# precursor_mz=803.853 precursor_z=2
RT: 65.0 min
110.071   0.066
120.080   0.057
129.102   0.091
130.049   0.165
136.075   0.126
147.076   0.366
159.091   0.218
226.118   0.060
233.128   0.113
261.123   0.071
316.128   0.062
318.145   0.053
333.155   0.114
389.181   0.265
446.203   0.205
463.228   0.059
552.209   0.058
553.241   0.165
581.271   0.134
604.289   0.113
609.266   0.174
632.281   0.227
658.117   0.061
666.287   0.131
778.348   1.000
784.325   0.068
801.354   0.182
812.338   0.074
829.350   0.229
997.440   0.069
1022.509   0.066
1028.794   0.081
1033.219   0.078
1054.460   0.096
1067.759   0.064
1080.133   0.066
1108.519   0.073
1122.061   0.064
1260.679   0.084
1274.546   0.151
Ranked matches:
1) GYPYQGYPQYGWQ (prob. 0.99)
Modifications: none
Formula: C78H95N17O21
Cleavages seen: 7 of 12
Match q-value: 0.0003
Taxon: Bos taurus
Neutral mass: 1605.691 Da
Residues whose order the peaks leave open: G1-P3, Y4-Q5, P8-Q9, Y10-G11
Peak identities:
  147.076 y1
  333.155 y2
  553.241 y4
  778.348 y6
  318.145 b3
  609.266 b5
  666.287 b6
  829.350 b7
  1054.460 b9
  1274.546 b11
  130.049 y1-NH3
  316.128 y2-NH3
  581.271 a5
  801.354 a7
  226.118 int PQ
  233.128 int YP-CO
  261.123 int YP
  389.181 int PYQ
  446.203 int PYQG
  632.281 int PQYGW
  136.075 imm(Y)
  159.091 imm(W)

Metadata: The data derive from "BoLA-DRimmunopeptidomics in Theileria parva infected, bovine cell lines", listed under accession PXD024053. The sample originates from Bos taurus. Enzyme field: none; sample not digested.